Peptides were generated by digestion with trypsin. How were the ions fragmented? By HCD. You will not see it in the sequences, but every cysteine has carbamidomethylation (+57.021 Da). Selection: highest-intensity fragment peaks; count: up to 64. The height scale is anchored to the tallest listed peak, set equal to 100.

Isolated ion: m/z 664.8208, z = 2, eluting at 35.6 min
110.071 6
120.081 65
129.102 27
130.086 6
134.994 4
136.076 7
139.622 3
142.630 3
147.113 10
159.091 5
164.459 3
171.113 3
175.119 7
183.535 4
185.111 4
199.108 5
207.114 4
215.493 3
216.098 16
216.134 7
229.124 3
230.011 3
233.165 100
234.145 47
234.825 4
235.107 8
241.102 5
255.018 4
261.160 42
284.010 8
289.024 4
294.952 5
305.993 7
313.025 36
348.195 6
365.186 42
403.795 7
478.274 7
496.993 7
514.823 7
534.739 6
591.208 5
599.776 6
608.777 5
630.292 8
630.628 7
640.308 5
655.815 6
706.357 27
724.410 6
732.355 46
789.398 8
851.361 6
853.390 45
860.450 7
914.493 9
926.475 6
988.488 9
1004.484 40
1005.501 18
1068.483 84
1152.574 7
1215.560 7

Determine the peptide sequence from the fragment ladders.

The precursor at m/z 664.8208, charge 2+, has a neutral mass of 1327.627 Da.

With water plus a proton (19.018) as the starting point, the y ladder from the C-terminus reads:
y1 147.113: +128.095 = K
y2 234.145: +87.032 = S
y3 365.186: +131.041 = M
y4 478.274: +113.088 = L/I
y6 706.357: +228.083 = possibly M + P, or N + N
y7 853.390: +147.033 = M(+15.99)
y9 1068.483: +215.093 = possibly N + T, or Q + S
y10 1215.560: +147.077 = F
From the final y ion to the full peptide (MH+): 113.07 = L/I

b series read N-terminus first; origin at a proton (1.007):
b2 261.160: +260.153 = possibly F + L/I
b3 348.195: +87.035 = S

Joining the ladders at b 348.195 and y 853.390: 128.06 = Q

What the steps support is LFSQM[+15.9949]{228.083}LMSK; they leave the rest open. Leu and Ile weigh the same, so both are written L.

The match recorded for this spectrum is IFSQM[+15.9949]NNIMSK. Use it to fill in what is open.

NN accounts for the 228.083 gap (calc. 228.086).
Total: 1327.626 Da calculated, 1327.627 Da from the precursor.

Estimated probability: 0.99
Labelled peaks: Imm-F 120.08; y1-H2O 129.10; y1-NH3 130.09; y1 147.11; int. FS-CO 207.11; int. SQ 216.10; y2-H2O 216.13; a2 233.17; y2 234.15; int. FS 235.11; b2 261.16; b3 348.20; y3 365.19; y4 478.27; y9 2+ 534.74; precursor-H2O 2+ 655.82; y6 706.36; y7-CH4SO 789.40; y7 853.39; y9-CH4SO 1004.48; y9 1068.48; y10 1215.56